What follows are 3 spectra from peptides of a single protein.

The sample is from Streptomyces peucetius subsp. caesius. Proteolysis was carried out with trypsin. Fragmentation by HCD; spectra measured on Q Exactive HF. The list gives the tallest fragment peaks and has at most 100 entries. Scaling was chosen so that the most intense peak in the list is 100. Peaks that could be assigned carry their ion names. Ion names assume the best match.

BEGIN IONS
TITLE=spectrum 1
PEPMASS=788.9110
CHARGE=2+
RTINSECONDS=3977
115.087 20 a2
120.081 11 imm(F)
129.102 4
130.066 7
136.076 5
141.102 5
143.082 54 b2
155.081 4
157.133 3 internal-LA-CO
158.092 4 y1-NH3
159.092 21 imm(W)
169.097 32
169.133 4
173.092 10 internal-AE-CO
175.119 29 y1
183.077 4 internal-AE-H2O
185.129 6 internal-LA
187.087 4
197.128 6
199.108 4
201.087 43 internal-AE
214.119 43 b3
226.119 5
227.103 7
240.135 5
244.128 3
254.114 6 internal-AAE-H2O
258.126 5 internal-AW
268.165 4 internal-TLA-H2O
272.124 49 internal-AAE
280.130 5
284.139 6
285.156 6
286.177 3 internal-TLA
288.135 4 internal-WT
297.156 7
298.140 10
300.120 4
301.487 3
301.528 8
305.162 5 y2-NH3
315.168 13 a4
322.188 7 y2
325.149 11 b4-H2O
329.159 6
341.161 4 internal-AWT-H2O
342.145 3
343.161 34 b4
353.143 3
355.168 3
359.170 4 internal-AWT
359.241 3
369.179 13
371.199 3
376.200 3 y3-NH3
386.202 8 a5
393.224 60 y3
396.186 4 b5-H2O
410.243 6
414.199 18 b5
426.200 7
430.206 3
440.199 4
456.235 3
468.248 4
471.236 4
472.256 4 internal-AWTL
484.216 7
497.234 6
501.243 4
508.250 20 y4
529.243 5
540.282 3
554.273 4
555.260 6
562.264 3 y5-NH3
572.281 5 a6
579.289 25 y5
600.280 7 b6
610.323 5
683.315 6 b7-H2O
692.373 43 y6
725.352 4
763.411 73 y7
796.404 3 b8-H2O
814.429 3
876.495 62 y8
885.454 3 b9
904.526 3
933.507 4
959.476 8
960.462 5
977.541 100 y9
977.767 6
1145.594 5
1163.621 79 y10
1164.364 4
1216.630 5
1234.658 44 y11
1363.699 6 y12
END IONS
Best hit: AAAEAWTLALADAFR, probability 99%

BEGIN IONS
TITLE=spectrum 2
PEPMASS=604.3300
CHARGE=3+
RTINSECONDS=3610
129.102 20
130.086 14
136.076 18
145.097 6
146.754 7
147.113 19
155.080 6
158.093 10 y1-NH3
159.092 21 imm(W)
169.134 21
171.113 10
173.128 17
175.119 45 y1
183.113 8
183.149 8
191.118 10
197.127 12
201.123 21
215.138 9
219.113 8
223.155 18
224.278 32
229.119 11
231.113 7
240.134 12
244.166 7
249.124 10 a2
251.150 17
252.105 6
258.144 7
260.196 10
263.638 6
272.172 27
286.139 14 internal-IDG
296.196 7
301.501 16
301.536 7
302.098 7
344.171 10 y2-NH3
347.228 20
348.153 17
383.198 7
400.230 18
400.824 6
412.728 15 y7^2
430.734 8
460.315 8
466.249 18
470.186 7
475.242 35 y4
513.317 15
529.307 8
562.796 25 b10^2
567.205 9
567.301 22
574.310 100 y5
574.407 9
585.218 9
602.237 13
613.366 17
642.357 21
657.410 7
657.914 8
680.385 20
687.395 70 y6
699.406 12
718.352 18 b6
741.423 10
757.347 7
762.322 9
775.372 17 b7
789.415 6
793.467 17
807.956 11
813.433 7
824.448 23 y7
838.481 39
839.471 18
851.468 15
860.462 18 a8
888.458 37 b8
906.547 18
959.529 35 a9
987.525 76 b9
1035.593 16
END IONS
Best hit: EFGRIDGLVHLVGGWR, probability 99%

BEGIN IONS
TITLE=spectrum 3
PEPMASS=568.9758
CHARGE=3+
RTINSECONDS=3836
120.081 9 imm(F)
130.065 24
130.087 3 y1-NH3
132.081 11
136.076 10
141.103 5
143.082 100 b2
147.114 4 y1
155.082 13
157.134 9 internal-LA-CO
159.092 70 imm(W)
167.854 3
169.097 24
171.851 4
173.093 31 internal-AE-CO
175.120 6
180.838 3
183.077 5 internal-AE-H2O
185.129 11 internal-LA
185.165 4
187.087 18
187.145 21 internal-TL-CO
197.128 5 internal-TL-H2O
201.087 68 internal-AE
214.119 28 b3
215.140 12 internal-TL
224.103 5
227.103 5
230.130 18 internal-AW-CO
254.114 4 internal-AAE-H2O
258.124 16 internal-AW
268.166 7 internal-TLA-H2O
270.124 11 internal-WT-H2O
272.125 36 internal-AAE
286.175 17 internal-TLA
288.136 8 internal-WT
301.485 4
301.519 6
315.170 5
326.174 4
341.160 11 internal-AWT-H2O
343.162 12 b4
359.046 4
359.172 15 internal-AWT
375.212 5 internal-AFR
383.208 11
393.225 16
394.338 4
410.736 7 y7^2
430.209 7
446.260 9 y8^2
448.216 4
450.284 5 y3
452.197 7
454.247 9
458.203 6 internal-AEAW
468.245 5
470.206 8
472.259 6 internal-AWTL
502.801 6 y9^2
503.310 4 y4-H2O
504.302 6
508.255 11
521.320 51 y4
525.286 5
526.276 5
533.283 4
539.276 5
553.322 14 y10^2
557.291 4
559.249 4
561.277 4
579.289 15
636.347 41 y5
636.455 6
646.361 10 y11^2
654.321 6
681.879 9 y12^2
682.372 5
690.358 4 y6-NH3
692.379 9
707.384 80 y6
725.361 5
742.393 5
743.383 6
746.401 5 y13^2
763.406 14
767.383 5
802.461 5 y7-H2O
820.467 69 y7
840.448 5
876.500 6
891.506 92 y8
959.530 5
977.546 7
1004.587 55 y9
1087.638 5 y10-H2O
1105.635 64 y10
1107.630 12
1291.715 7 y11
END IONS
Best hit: AAAEAWTLALADAFRK, probability 99%

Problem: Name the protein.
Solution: SDR family NAD(P)-dependent oxidoreductase (OGH68_04265, A0ABY6I1P9).

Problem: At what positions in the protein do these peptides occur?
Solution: EFGRIDGLVHLVGGWR (87-102), AAAEAWTLALADAFR (168-182), AAAEAWTLALADAFRK (168-183).

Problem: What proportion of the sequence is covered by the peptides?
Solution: 32 of 251 amino acid residues (13%).